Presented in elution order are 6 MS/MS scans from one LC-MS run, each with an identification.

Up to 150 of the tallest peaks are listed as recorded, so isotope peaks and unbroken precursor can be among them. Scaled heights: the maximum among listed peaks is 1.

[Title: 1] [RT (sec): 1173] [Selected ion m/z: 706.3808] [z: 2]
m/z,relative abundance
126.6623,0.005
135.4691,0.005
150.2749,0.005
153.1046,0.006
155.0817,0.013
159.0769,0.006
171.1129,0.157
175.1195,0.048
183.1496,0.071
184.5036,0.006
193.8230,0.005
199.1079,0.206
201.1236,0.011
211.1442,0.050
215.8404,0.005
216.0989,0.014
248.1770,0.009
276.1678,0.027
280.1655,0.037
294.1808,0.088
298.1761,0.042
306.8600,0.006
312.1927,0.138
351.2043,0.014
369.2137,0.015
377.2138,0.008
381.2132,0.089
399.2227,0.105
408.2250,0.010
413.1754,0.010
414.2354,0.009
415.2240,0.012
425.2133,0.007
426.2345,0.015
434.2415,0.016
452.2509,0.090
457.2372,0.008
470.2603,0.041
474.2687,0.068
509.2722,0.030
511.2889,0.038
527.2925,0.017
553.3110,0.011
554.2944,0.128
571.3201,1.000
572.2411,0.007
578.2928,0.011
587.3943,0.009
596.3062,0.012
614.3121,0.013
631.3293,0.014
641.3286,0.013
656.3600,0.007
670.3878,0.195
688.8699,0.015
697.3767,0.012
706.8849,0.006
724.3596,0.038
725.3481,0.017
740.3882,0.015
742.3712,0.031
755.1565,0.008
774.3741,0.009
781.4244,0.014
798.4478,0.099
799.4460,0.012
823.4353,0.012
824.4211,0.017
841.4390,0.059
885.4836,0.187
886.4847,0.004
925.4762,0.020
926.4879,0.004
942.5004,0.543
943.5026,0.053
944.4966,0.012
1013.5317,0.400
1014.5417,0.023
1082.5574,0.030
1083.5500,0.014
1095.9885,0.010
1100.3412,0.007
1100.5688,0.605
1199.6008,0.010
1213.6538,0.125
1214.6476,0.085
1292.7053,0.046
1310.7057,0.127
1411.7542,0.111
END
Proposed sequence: TPLSAGSQVPPTTR
Confidence: 99%
Close rivals: nothing close
Calculated mass: 1410.7467 Da | Precursor mass error: +0.3 ppm
Ions assigned: 175.1195 = y1, 276.1678 = y2, 377.2138 = y3, 474.2687 = y4, 571.3201 = y5, 670.3878 = y6, 798.4478 = y7, 885.4836 = y8, 942.5004 = y9, 1013.5317 = y10, 1100.5688 = y11, 1213.6538 = y12, 1310.7057 = y13, 199.1079 = b2, 312.1927 = b3, 399.2227 = b4, 470.2603 = b5, 527.2925 = b6, 614.3121 = b7, 742.3712 = b8, 841.4390 = b9, 457.2372 = y4-NH3, 553.3110 = y5-H2O, 554.2944 = y5-NH3, 781.4244 = y7-NH3, 434.2415 = y8-H2O++, 925.4762 = y9-NH3, 1082.5574 = y11-H2O, 1292.7053 = y13-H2O, 294.1808 = b3-H2O, 381.2132 = b4-H2O, 452.2509 = b5-H2O, 509.2722 = b6-H2O, 596.3062 = b7-H2O, 724.3596 = b8-H2O, 725.3481 = b8-NH3, 823.4353 = b9-H2O, 824.4211 = b9-NH3, 171.1129 = a2, 697.3767 = prec-H2O++, 1411.7542 = prec, 159.0769 = internal SA, 183.1496 = internal PL-CO, 201.1236 = internal LS, 211.1442 = internal PL, 216.0989 = internal SQ, 280.1655 = internal PLS-H2O, 298.1761 = internal PLS, 369.2137 = internal PLSA, 426.2345 = internal PLSAG, 799.4460 = y7 iso1, 886.4847 = y8 iso1, 926.4879 = y9-NH3 iso1, 943.5026 = y9 iso1, 1014.5417 = y10 iso1, 1214.6476 = y12 iso1

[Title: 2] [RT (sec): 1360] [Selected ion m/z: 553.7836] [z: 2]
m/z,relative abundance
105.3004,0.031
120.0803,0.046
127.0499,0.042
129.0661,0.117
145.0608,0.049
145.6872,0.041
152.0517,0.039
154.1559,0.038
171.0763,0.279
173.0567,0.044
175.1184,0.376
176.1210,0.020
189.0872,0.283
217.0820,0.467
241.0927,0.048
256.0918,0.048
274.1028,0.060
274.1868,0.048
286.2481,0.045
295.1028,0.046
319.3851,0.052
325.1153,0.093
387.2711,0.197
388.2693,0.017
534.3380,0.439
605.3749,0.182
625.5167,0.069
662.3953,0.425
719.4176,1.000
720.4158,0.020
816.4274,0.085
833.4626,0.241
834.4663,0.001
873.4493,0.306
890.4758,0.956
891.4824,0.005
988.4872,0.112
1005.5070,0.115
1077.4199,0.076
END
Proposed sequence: TDGNGGAFLVR
Confidence: 99%
Close rivals: nothing close
Calculated mass: 1105.5516 Da | Precursor mass error: +0.9 ppm
Ions assigned: 175.1184 = y1, 274.1868 = y2, 387.2711 = y3, 534.3380 = y4, 605.3749 = y5, 662.3953 = y6, 719.4176 = y7, 833.4626 = y8, 890.4758 = y9, 1005.5070 = y10, 217.0820 = b2, 274.1028 = b3, 816.4274 = y8-NH3, 873.4493 = y9-NH3, 988.4872 = y10-NH3, 256.0918 = b3-H2O, 189.0872 = a2, 129.0661 = internal GA, 145.0608 = internal DG-CO, 173.0567 = internal DG, 120.0803 = imm. F, 176.1210 = y1 iso1, 720.4158 = y7 iso1, 834.4663 = y8 iso1, 891.4824 = y9 iso1

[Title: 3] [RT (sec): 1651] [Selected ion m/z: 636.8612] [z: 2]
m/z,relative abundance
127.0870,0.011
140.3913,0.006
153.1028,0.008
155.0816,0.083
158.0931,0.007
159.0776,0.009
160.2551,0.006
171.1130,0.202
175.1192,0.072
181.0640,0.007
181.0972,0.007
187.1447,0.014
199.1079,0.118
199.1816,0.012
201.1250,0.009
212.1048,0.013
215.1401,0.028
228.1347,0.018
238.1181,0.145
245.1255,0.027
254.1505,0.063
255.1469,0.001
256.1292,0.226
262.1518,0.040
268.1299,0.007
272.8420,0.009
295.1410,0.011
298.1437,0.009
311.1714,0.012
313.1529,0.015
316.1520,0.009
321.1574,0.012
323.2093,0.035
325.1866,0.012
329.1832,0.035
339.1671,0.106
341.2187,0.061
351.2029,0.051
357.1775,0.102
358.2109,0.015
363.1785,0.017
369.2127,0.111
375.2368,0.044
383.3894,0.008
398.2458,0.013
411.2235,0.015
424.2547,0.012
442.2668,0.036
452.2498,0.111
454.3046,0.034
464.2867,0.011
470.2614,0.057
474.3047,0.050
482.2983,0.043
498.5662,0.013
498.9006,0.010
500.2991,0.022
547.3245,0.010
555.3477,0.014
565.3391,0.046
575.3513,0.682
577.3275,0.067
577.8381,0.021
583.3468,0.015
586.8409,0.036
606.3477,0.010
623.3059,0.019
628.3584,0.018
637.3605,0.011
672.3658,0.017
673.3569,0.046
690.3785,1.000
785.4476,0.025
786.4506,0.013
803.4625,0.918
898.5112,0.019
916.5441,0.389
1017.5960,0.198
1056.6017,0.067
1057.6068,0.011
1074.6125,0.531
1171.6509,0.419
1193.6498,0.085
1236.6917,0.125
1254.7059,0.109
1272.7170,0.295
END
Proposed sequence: TPGTLLDTVLSR
Confidence: 99%
Close rivals: nothing close
Calculated mass: 1271.7085 Da | Precursor mass error: -0.5 ppm
Ions assigned: 175.1192 = y1, 262.1518 = y2, 375.2368 = y3, 474.3047 = y4, 575.3513 = y5, 690.3785 = y6, 803.4625 = y7, 916.5441 = y8, 1017.5960 = y9, 1074.6125 = y10, 199.1079 = b2, 256.1292 = b3, 357.1775 = b4, 470.2614 = b5, 583.3468 = b6, 158.0931 = y1-NH3, 245.1255 = y2-NH3, 358.2109 = y3-NH3, 672.3658 = y6-H2O, 673.3569 = y6-NH3, 785.4476 = y7-H2O, 500.2991 = y9-H2O++, 1056.6017 = y10-H2O, 577.3275 = y11-H2O++, 181.0972 = b2-H2O, 238.1181 = b3-H2O, 339.1671 = b4-H2O, 452.2498 = b5-H2O, 565.3391 = b6-H2O, 171.1130 = a2, 228.1347 = a3, 329.1832 = a4, 442.2668 = a5, 555.3477 = a6, 1272.7170 = prec, 127.0870 = internal PG-CO, 155.0816 = internal PG, 159.0776 = internal GT, 187.1447 = internal TL-CO, 201.1250 = internal TV, 215.1401 = internal TL, 316.1520 = internal DTV, 369.2127 = internal PGTL, 482.2983 = internal PGTLL, 786.4506 = y7-H2O iso1, 1057.6068 = y10-H2O iso1

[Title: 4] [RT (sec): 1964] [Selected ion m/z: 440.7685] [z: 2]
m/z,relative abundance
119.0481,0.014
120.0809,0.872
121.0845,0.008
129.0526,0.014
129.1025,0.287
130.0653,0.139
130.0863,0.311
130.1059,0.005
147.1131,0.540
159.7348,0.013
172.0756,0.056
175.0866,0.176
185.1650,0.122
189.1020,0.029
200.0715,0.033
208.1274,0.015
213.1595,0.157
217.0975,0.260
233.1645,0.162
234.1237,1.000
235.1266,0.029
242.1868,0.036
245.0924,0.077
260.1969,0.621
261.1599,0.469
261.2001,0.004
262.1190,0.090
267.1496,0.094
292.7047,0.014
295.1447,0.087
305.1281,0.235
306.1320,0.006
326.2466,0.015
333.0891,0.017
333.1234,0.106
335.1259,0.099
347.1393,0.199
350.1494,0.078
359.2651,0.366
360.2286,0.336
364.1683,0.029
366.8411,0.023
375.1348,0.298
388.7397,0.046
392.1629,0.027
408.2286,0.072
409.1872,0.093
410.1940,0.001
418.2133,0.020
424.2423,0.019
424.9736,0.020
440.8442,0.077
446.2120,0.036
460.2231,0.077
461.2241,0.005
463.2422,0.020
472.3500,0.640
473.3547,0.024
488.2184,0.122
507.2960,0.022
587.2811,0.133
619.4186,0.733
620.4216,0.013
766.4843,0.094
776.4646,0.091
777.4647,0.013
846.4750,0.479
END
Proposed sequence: NFFIVIK
Confidence: 99%
Close rivals: nothing close
Calculated mass: 879.5218 Da | Precursor mass error: +0.7 ppm
Ions assigned: 147.1131 = y1, 260.1969 = y2, 359.2651 = y3, 472.3500 = y4, 619.4186 = y5, 766.4843 = y6, 262.1190 = b2, 409.1872 = b3, 129.1025 = y1-H2O, 130.0863 = y1-NH3, 242.1868 = y2-H2O, 245.0924 = b2-NH3, 392.1629 = b3-NH3, 234.1237 = a2, 185.1650 = internal IV-CO, 213.1595 = internal IV, 233.1645 = internal FI-CO, 261.1599 = internal FI, 267.1496 = internal FF-CO, 295.1447 = internal FF, 326.2466 = internal IVI, 360.2286 = internal FIV, 408.2286 = internal FFI, 507.2960 = internal FFIV, 120.0809 = imm. F, 121.0845 = imm. F iso1, 130.1059 = y1-H2O iso1, 235.1266 = a2 iso1, 261.2001 = y2 iso1, 410.1940 = b3 iso1, 473.3547 = y4 iso1, 620.4216 = y5 iso1

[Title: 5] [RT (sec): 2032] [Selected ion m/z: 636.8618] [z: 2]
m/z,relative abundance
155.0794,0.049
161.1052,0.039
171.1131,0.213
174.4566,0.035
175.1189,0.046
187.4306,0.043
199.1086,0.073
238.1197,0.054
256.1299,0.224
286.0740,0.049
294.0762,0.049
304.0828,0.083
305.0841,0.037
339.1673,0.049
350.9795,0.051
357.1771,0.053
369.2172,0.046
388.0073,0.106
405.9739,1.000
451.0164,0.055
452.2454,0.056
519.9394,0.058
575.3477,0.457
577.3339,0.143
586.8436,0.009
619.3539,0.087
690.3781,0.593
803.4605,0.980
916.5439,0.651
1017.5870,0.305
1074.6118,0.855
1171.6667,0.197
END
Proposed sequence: TPGTLLDTVLSR
Confidence: 99%
Close rivals: nothing close
Calculated mass: 1271.7085 Da | Precursor mass error: +0.4 ppm
Ions assigned: 175.1189 = y1, 575.3477 = y5, 690.3781 = y6, 803.4605 = y7, 916.5439 = y8, 1017.5870 = y9, 1074.6118 = y10, 1171.6667 = y11, 199.1086 = b2, 256.1299 = b3, 357.1771 = b4, 577.3339 = y11-H2O++, 238.1197 = b3-H2O, 339.1673 = b4-H2O, 452.2454 = b5-H2O, 171.1131 = a2

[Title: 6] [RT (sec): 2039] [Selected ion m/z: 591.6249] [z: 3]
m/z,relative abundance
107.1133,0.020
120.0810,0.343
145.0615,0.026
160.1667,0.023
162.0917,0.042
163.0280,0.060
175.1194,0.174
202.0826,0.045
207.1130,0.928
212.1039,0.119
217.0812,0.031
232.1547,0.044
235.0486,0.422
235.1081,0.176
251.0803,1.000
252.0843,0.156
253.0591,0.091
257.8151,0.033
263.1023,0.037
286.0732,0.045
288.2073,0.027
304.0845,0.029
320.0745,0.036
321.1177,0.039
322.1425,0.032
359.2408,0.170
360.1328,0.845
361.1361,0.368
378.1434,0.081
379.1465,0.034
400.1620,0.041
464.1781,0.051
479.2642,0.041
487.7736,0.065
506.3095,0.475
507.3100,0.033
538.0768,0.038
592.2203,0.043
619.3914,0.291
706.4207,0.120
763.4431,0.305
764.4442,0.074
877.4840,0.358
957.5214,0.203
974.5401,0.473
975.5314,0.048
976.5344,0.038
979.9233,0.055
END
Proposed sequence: SFSGGFDTPNGSLFAIR
Confidence: 99%
Close rivals: nothing close
Calculated mass: 1771.8529 Da | Precursor mass error: -0.0 ppm
Ions assigned: 175.1194 = y1, 288.2073 = y2, 359.2408 = y3, 506.3095 = y4, 619.3914 = y5, 706.4207 = y6, 763.4431 = y7, 877.4840 = y8, 974.5401 = y9, 487.7736 = y9++, 235.1081 = b2, 322.1425 = b3, 957.5214 = y9-NH3, 479.2642 = y9-NH3++, 207.1130 = a2, 145.0615 = internal SG, 202.0826 = internal SGG, 212.1039 = internal PN, 217.0812 = internal DT, 263.1023 = internal FD, 120.0810 = imm. F, 507.3100 = y4 iso1, 764.4442 = y7 iso1

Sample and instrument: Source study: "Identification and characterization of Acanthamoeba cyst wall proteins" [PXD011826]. organism=Acanthamoeba castellanii str. Neff. Sample details: strain: Neff; material: purified mature cyst walls. The proteins had been digested by trypsin.